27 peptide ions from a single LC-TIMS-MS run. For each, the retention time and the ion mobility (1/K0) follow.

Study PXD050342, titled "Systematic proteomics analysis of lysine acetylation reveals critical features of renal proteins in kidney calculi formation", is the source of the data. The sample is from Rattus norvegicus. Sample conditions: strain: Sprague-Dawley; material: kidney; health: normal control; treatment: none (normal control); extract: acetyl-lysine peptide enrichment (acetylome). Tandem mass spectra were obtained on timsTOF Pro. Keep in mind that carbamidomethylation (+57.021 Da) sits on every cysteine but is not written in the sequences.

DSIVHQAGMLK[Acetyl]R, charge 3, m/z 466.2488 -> 1/K0 0.779, RT 25.2 min
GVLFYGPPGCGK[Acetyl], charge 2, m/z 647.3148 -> 1/K0 0.944, RT 45.6 min
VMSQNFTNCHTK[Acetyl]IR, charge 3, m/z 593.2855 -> 1/K0 0.853, RT 18.0 min
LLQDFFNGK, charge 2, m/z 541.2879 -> 1/K0 0.874, RT 40.3 min
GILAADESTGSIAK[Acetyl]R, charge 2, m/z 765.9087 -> 1/K0 1.026, RT 27.7 min
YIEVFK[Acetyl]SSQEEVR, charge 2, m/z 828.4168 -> 1/K0 1.090, RT 34.3 min
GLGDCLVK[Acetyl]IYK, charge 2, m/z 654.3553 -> 1/K0 0.967, RT 42.6 min
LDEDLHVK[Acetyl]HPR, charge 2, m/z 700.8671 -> 1/K0 1.022, RT 13.4 min
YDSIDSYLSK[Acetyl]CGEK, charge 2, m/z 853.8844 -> 1/K0 1.085, RT 34.8 min
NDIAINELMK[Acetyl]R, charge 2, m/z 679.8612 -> 1/K0 0.981, RT 39.1 min
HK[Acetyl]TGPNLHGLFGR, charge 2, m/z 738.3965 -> 1/K0 1.036, RT 26.7 min
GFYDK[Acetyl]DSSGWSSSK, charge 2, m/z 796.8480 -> 1/K0 1.031, RT 27.3 min
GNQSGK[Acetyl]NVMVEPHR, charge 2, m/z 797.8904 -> 1/K0 1.038, RT 13.3 min
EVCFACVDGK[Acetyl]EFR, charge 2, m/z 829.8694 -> 1/K0 1.073, RT 37.9 min
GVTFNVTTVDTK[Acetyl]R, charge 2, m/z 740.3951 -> 1/K0 1.029, RT 33.3 min
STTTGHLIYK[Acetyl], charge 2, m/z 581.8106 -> 1/K0 0.914, RT 23.5 min
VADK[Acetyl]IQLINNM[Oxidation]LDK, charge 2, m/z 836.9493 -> 1/K0 1.099, RT 42.2 min
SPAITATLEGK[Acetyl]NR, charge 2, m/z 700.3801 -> 1/K0 0.989, RT 27.1 min
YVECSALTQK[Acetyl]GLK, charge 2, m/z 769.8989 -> 1/K0 1.045, RT 27.5 min
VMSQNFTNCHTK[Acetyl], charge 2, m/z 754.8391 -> 1/K0 1.015, RT 16.7 min
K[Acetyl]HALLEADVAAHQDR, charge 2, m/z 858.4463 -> 1/K0 1.159, RT 17.4 min
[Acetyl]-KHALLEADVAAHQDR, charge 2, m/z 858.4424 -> 1/K0 1.159, RT 17.4 min
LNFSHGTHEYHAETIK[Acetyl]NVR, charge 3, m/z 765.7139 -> 1/K0 1.029, RT 18.4 min
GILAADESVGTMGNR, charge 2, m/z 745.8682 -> 1/K0 1.025, RT 28.6 min
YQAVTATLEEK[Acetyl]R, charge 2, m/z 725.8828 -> 1/K0 1.015, RT 26.4 min
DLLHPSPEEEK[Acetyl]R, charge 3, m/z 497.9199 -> 1/K0 0.807, RT 22.4 min
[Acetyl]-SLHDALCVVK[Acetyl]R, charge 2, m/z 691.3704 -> 1/K0 1.019, RT 40.6 min